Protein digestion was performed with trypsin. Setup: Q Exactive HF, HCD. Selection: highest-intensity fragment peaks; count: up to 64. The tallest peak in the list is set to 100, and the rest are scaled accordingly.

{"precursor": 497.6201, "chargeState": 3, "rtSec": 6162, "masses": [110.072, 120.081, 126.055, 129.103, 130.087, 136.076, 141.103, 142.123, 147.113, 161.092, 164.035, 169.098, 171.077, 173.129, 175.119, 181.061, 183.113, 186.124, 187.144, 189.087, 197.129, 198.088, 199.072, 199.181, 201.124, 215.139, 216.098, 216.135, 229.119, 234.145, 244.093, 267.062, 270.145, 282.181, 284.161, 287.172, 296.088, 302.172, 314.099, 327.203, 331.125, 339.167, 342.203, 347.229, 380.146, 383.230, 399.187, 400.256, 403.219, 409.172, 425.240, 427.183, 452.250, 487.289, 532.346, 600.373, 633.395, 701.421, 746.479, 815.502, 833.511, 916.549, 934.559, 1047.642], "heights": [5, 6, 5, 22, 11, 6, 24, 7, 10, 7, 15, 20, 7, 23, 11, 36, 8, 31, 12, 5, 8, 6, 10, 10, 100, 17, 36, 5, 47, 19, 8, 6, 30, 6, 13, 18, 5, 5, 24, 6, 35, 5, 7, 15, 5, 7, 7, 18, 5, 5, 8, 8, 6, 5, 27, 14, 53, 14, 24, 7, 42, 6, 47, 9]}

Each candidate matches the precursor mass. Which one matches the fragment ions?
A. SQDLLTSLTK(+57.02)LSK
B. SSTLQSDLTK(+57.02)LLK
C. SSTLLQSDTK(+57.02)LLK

A, that is, SQDLLTSLTK(+57.02)LSK. A count of matched b and y ions gives 11 for A, 2 for B and 2 for C.

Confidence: 90%
Fragment assignments:
147.113,y1
234.145,y2
347.229,y3
532.346,y4
633.395,y5
746.479,y6
833.511,y7
934.559,y8
1047.642,y9
216.098,b2
331.125,b3
129.103,y1-H2O
130.087,y1-NH3
216.135,y2-H2O
815.502,y7-H2O
916.549,y8-H2O
198.088,b2-H2O
199.072,b2-NH3
314.099,b3-NH3
427.183,b4-NH3
284.161,int. LTS-H2O
302.172,int. LTS
342.203,int. DLL
400.256,int. LTK(+57.02)
403.219,int. TSLT
487.289,int. SLTK(+57.02)